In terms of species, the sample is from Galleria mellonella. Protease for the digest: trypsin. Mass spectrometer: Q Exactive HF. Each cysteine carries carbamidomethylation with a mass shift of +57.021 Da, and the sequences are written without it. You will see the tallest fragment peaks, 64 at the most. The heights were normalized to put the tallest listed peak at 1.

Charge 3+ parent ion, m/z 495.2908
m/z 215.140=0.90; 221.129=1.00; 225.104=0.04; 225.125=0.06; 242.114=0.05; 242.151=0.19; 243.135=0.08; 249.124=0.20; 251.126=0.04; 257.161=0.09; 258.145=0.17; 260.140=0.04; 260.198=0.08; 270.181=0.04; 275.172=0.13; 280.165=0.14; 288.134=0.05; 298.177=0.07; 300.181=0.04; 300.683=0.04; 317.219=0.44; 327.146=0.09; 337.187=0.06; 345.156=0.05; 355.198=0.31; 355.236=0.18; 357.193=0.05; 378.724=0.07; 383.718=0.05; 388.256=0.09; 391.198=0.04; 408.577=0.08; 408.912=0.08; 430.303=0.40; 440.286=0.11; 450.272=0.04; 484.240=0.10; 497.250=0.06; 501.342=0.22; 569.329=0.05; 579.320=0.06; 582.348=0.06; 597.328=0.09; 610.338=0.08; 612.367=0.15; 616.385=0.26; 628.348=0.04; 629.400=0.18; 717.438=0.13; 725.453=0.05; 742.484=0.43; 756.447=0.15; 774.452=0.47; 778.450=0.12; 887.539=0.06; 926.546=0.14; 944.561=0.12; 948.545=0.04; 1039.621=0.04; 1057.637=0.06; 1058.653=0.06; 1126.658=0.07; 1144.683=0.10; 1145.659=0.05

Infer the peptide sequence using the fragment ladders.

Taking the precursor at m/z 495.2908 with its charge of 3+, we get a neutral mass of 1482.851 Da.

y series read C-terminus first; origin at water plus a proton (19.018):
y2 260.198: +241.180 = a gap that fits K + L/I (order open)
y3 317.219: +57.021 = G
y4 430.303: +113.084 = L/I
y5 616.385: +186.082 = W
y6 717.438: +101.053 = T
y7 774.452: +57.014 = G
y8 887.539: +113.087 = L/I
y9 944.561: +57.022 = G
y10 1057.637: +113.076 = L/I
y11 1144.683: +87.046 = S
Step from the last y ion to MH+: 339.17 = a gap, left open

Reading the b ions from the N-terminus, with a proton (1.007) as the start:
b2 243.135: +242.128 = a gap that fits E + L/I, or K + N (order open)
b ion 597.328: +354.193 = a gap, left open

The complement of y 1144.683 lies 97.05 from b 243.135: P

What the steps support is [gap 242.128]PSLGLGTWLG[gap 241.180]; they leave the rest open. Any L could be I.

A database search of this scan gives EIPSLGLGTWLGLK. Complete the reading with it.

- EI: calculated 242.127, observed 242.128
- LK: calculated 241.179, observed 241.180
The whole peptide comes to 1482.845 Da, against 1482.851 measured.

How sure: 99%
Marked peaks: 215.140 = a2, 225.125 = b2-H2O, 243.135 = b2, 258.145 = int SLG, 260.140 = int TW-CO, 260.198 = y2, 280.165 = int IPS-H2O, 288.134 = int TW, 298.177 = int IPS, 300.181 = y5-NH3^2+, 317.219 = y3, 327.146 = int GTW-H2O, 345.156 = int GTW, 355.198 = int PSLG, 357.193 = int WLG, 378.724 = y7-H2O^2+, 430.303 = y4, 569.329 = a6, 579.320 = b6-H2O, 597.328 = b6, 612.367 = y12-H2O^2+, 616.385 = y5, 717.438 = y6, 756.447 = y7-H2O, 774.452 = y7, 887.539 = y8, 926.546 = y9-H2O, 944.561 = y9, 1039.621 = y10-H2O, 1057.637 = y10, 1126.658 = y11-H2O, 1144.683 = y11